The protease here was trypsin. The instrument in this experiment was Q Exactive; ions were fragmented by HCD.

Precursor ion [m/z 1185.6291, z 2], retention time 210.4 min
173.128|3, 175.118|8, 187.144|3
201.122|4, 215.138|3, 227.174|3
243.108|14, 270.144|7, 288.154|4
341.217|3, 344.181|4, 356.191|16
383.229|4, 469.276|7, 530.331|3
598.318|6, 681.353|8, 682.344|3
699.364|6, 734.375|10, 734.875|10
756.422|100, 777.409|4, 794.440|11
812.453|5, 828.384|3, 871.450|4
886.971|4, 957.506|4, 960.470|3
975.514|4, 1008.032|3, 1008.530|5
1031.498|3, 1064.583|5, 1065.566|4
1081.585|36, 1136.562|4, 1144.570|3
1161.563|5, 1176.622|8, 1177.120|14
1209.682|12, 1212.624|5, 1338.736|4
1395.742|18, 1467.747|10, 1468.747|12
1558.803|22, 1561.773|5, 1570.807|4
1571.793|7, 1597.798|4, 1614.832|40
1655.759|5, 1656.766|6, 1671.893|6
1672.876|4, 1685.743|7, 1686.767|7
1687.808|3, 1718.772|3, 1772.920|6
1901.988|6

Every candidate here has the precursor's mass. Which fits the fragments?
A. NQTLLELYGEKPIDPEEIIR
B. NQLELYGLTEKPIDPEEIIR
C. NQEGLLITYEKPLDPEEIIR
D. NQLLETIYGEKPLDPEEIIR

Answer D: NQLLETIYGEKPLDPEEIIR.

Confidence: firm
Ion assignments: 175.118 y1 | 530.331 y4 | 756.422 y6 | 871.450 y7 | 1081.585 y9 | 1209.682 y10 | 1338.736 y11 | 1395.742 y12 | 1558.803 y13 | 1671.893 y14 | 1772.920 y15 | 886.971 y15++ | 1901.988 y16 | 1008.032 y17++ | 1064.583 y18++ | 243.108 b2 | 356.191 b3 | 469.276 b4 | 598.318 b5 | 699.364 b6 | 812.453 b7 | 975.514 b8 | 1161.563 b10 | 1614.832 b14 | 681.353 b6-H2O | 682.344 b6-NH3 | 794.440 b7-H2O | 957.506 b8-H2O | 1597.798 b14-NH3 | 1176.622 p-H2O++ | 1177.120 p-NH3++ | 187.144 internal-TI-CO | 215.138 internal-TI | 227.174 internal-LL | 344.181 internal-LET | 1008.530 y17++ isotope